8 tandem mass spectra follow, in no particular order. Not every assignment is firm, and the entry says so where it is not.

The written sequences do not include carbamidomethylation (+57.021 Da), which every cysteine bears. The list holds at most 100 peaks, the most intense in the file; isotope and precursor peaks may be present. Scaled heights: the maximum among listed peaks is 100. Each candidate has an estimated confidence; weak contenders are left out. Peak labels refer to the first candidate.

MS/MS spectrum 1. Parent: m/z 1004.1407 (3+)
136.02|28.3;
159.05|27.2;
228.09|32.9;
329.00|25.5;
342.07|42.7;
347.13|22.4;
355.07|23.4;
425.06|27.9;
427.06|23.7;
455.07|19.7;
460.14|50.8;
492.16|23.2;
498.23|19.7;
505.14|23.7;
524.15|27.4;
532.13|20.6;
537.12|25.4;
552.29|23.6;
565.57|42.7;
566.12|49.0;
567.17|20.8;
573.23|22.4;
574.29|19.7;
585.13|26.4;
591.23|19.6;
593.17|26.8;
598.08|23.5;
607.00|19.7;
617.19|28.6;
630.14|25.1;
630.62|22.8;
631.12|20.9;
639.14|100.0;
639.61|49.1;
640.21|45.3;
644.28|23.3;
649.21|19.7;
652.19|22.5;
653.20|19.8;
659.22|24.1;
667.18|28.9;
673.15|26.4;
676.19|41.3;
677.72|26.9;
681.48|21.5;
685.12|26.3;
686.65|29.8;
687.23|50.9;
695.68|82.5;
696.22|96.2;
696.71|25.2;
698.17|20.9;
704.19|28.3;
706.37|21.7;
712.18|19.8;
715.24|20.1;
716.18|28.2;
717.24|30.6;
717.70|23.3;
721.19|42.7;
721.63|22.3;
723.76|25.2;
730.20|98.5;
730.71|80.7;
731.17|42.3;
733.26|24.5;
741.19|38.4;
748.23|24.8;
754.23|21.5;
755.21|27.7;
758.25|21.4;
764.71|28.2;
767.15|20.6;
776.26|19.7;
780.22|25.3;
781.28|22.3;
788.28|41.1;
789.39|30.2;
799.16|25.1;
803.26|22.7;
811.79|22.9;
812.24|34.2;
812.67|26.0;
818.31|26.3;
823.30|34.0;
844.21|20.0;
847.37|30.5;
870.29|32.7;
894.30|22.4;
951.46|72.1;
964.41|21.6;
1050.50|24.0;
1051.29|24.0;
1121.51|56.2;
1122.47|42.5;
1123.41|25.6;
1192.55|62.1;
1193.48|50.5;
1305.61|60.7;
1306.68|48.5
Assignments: nothing assigned
Sequence: none found

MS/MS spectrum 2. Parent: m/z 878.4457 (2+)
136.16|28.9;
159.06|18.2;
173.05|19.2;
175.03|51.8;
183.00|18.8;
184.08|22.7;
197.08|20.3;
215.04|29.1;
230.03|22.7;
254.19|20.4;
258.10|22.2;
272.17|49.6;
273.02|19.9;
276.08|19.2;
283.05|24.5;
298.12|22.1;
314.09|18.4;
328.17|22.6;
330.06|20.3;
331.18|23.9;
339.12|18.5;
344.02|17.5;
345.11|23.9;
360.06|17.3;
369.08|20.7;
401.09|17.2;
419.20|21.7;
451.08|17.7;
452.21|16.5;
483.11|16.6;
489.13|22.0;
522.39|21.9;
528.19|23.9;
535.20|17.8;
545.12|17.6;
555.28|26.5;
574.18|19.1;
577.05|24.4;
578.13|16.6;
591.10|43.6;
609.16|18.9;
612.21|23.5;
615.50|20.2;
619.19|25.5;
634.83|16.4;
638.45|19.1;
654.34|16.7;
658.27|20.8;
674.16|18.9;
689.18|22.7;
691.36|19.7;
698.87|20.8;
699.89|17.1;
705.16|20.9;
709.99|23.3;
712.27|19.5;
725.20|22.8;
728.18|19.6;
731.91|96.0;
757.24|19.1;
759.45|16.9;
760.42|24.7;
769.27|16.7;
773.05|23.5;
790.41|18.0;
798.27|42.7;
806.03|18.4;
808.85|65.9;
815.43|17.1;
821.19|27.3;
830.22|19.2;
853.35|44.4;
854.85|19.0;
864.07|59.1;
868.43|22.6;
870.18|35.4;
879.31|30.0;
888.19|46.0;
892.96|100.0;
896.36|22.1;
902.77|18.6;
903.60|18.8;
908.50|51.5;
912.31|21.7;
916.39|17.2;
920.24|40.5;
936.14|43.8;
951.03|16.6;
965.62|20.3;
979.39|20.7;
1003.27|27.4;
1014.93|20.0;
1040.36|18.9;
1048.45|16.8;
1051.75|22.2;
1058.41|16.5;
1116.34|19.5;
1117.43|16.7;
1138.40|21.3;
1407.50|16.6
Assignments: nothing assigned
Sequence: no reliable match

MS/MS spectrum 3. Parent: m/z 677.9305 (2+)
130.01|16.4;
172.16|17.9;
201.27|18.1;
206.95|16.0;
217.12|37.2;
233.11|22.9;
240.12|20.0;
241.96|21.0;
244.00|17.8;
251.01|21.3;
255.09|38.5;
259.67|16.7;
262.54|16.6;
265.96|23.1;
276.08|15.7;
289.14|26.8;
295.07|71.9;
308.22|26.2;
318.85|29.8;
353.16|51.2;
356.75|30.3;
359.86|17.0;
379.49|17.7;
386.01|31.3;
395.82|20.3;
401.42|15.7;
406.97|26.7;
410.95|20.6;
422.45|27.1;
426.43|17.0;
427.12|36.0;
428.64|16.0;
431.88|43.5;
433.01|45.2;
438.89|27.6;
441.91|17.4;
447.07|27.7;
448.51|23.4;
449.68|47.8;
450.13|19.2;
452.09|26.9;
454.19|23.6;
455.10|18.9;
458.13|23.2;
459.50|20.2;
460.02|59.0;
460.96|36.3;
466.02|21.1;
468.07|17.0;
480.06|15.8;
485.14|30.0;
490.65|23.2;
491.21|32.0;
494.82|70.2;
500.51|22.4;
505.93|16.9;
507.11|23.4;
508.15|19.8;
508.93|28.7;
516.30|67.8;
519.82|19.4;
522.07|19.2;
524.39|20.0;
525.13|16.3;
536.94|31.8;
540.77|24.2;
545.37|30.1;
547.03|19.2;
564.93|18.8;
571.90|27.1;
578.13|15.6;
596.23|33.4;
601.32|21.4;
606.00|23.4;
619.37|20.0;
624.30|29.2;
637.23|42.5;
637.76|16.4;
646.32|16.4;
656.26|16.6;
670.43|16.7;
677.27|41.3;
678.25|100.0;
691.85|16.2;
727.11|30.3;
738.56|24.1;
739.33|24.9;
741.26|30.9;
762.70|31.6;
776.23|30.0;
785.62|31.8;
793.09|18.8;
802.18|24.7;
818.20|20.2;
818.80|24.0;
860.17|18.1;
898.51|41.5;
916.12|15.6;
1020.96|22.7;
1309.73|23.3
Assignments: nothing assigned
Sequence: no reliable match

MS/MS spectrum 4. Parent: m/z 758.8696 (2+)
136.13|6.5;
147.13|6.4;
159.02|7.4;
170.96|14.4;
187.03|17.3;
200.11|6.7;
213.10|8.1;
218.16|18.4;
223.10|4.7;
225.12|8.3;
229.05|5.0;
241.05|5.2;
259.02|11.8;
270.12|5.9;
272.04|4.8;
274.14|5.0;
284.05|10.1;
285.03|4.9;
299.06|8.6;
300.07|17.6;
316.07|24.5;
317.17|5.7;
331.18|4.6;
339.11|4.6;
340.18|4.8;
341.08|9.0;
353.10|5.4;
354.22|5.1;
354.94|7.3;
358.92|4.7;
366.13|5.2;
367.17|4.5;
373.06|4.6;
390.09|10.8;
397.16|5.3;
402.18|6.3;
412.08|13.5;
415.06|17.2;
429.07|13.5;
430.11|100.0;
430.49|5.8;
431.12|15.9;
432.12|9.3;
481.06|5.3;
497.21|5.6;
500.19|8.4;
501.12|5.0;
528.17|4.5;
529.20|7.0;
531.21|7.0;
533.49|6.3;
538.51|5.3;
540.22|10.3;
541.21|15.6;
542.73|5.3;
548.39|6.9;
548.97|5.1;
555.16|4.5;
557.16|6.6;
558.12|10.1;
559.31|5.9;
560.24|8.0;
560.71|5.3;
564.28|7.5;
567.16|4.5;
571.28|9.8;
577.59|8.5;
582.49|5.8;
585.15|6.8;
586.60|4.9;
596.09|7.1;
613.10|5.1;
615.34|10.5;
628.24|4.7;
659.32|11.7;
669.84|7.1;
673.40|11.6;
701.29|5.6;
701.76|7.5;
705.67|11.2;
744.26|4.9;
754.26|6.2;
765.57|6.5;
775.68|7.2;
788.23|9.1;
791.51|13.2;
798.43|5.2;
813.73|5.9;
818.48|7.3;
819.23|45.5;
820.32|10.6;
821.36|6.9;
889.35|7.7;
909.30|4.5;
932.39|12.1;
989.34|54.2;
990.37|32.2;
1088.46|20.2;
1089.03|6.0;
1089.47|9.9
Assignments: nothing assigned
Sequence: unknown

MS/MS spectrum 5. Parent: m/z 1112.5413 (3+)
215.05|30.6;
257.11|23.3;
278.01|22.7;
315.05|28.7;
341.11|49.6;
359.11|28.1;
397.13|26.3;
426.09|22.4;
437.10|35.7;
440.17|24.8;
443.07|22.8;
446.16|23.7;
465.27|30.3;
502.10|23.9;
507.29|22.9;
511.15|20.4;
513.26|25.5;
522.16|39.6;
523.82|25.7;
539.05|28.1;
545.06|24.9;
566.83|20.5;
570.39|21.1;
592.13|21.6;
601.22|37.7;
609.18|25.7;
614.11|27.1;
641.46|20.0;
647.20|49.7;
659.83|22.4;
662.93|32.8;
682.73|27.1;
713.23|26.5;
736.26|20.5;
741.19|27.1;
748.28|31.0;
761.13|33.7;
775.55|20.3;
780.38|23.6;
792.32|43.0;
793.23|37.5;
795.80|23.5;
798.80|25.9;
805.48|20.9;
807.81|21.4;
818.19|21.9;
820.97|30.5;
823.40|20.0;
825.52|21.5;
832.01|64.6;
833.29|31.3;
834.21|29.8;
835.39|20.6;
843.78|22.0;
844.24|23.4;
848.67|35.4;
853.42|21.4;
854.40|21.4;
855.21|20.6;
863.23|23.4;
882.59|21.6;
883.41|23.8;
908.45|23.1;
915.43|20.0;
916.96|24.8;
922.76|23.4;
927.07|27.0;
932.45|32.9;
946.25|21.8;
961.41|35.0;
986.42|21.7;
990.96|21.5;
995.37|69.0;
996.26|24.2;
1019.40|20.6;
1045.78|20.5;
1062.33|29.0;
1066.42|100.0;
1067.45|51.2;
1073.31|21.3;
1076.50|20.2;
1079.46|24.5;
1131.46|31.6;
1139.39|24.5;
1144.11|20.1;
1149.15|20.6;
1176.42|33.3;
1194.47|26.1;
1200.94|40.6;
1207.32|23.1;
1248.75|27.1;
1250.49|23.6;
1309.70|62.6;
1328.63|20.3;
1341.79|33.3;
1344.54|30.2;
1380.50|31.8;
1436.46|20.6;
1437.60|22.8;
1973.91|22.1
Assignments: nothing assigned
Sequence: not identified

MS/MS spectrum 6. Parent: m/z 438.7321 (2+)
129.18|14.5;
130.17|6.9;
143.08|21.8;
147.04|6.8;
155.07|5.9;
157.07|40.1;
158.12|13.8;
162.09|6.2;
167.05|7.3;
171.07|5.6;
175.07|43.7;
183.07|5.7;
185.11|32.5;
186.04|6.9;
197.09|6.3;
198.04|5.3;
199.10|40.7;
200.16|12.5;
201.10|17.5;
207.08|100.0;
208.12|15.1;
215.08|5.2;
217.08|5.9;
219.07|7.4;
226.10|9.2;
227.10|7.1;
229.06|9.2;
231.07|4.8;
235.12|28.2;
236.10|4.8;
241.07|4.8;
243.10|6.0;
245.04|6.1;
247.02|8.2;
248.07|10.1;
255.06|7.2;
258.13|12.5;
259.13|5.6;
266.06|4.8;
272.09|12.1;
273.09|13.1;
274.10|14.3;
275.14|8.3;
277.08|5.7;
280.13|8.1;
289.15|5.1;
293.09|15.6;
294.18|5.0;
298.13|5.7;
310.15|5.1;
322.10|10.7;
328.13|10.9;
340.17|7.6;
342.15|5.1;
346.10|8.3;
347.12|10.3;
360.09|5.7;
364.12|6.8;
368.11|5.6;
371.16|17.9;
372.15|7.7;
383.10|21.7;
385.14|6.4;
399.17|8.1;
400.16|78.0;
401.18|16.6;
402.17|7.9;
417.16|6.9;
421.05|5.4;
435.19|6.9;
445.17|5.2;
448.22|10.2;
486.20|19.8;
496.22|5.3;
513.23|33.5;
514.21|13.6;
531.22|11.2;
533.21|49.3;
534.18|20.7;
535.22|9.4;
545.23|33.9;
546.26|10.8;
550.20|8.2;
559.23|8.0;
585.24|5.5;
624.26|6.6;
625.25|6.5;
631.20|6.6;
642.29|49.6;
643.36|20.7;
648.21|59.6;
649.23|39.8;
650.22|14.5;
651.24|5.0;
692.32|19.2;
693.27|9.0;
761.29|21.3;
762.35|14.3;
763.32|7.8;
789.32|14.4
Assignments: nothing assigned
Sequence: no confident match

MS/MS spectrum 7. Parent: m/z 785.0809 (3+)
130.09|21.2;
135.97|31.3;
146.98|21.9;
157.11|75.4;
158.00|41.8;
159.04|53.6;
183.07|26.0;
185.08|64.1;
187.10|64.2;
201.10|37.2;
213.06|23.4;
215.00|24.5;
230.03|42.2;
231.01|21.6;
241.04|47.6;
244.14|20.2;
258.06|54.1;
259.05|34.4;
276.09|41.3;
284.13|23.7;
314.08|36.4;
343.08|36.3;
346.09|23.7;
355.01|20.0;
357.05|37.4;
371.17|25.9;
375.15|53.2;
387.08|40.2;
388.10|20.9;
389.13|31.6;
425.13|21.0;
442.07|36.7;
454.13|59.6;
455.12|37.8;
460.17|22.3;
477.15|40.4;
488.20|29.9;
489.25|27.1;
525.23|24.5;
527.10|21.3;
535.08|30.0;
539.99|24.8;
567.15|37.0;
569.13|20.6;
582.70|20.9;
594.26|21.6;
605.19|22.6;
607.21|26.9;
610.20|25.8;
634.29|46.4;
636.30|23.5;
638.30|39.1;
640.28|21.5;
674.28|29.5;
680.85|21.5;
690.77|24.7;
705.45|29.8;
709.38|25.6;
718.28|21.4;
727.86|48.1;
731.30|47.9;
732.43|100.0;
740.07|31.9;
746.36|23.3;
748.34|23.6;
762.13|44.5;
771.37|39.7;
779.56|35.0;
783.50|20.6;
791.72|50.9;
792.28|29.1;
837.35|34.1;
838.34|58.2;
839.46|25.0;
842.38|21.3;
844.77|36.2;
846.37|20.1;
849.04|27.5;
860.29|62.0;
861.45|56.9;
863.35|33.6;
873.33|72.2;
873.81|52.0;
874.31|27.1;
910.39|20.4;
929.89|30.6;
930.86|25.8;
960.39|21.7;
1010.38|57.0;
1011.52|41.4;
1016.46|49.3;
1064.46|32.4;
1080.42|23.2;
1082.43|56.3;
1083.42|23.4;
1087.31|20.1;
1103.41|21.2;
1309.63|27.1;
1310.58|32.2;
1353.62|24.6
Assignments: nothing assigned
Sequence: unassigned

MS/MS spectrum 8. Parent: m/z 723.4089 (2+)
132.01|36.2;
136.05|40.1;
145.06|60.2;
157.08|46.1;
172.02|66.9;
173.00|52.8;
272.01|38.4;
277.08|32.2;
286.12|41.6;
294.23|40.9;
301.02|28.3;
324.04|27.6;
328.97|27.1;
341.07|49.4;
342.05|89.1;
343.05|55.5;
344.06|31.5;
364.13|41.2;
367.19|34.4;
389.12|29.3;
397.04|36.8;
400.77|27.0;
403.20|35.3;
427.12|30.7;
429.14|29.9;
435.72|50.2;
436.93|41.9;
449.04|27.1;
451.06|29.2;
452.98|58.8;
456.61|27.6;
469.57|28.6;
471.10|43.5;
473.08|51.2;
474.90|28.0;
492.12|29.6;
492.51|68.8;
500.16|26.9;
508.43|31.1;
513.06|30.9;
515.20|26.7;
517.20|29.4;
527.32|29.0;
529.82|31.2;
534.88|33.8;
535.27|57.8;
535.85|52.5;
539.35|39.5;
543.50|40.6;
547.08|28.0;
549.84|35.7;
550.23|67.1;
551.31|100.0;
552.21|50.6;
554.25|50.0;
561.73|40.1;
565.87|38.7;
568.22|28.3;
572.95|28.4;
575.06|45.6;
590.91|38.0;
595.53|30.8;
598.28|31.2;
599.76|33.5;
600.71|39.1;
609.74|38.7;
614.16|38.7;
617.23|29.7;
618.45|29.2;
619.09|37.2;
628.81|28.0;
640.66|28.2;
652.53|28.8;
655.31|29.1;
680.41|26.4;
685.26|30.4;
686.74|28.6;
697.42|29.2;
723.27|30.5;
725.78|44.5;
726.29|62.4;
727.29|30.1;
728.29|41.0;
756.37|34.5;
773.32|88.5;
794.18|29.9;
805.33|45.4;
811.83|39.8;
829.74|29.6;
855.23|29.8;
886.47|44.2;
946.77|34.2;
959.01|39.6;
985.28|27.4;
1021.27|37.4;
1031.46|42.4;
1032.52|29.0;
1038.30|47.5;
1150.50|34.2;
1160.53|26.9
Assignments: nothing assigned
Sequence: no reliable match

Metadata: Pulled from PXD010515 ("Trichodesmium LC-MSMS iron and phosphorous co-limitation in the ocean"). The sample was prepared from Trichodesmium erythraeum IMS101. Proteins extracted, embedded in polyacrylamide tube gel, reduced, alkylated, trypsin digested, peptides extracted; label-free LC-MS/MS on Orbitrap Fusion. Experimental condition: strain: IMS101. Cleaved with trypsin. The measurements were made on Orbitrap Fusion. Fragments were measured at unit resolution, so match them within 0.5 m/z.